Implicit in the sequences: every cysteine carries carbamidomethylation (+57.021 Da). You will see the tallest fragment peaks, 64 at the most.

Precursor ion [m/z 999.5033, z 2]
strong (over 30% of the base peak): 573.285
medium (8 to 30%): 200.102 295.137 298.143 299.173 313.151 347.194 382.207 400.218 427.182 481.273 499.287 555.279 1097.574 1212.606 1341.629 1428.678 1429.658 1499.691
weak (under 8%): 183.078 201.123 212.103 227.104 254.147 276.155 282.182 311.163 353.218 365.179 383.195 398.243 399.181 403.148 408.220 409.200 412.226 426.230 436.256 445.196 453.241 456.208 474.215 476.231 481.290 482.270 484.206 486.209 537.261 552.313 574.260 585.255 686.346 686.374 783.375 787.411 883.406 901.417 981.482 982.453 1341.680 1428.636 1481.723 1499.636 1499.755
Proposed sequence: AQVTVASEDVPNTLPEAEK, confident, 99%
Modified residues: none | Mass error: -1.6 ppm | Intensity explained: 67%
Annotated peaks: 573.285 y(5), 200.102 b(2), 382.207 b(4)-H2O, 1212.606 y(11), 313.151 int. PNT, 427.182 int. PEAE, 299.173 b(3), 347.194 y(3), 1097.574 y(10), 481.273 b(5)-H2O, 499.287 b(5), 1428.678 y(13), 295.137 int. PNT-H2O, 1341.629 y(12), 555.279 y(5)-H2O, 400.218 b(4), 787.411 y(7), 183.078 b(2)-NH3, 482.270 b(5)-NH3, 686.374 y(6), 552.313 b(6)-H2O, 981.482 y(9)-NH3, 201.123 int. VT, 426.230 int. PNTL, 1481.723 y(14)-H2O, 212.103 int. PN, 383.195 b(4)-NH3, 476.231 y(4), 883.406 b(9)-H2O, 901.417 b(9), 276.155 y(2)

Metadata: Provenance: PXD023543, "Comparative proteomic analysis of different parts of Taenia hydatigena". Source species: Taenia hydatigena. Protease used: trypsin. These spectra were measured on TripleTOF 5600.